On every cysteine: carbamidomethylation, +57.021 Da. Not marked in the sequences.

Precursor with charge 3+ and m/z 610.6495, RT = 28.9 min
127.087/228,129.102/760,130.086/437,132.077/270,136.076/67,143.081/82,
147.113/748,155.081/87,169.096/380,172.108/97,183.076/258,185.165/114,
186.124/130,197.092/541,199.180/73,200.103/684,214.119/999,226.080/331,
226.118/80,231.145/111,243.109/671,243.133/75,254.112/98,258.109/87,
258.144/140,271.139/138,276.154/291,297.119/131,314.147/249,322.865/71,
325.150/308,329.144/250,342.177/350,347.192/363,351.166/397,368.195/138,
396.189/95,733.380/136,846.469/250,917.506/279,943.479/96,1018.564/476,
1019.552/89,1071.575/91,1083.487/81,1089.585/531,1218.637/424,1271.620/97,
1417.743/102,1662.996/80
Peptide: VNQAAQEATAIRTEAEK
Match probability: 0.99
Modifications: none
Elemental formula: C75H128N24O29
Error: -0.7 ppm
Share of listed intensity explained: 74%
Backbone bonds with an ion: 12 of 16
Observed mass: 1828.927 Da
Fragment assignments: y1+ at 147.113, y2+ at 276.154, y3+ at 347.192, y6+ at 733.380, y7+ at 846.469, y8+ at 917.506, y9+ at 1018.564, y10+ at 1089.585, y11+ at 1218.637, y13+ at 1417.743, b2+ at 214.119, b3+ at 342.177, y1-H2O+ at 129.102, y1-NH3+ at 130.086, y2-H2O+ at 258.144, y10-H2O+ at 1071.575, b2-NH3+ at 197.092, b3-NH3+ at 325.150, b4-NH3+ at 396.189, a2+ at 186.124, int AA at 143.081, int QA-CO at 172.108, int QA at 200.103, int NQ at 243.109, int QE at 258.109, int QAA at 271.139, int NQA at 314.147, int AQE at 329.144

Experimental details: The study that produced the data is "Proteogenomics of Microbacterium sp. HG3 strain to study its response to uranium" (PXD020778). The sample is from Microbacterium sp. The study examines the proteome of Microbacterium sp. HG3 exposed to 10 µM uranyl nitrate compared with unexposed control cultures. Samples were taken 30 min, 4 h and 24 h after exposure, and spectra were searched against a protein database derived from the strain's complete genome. Sample conditions: strain: HG3. Digested with trypsin. The mass spectrometer was Q Exactive HF.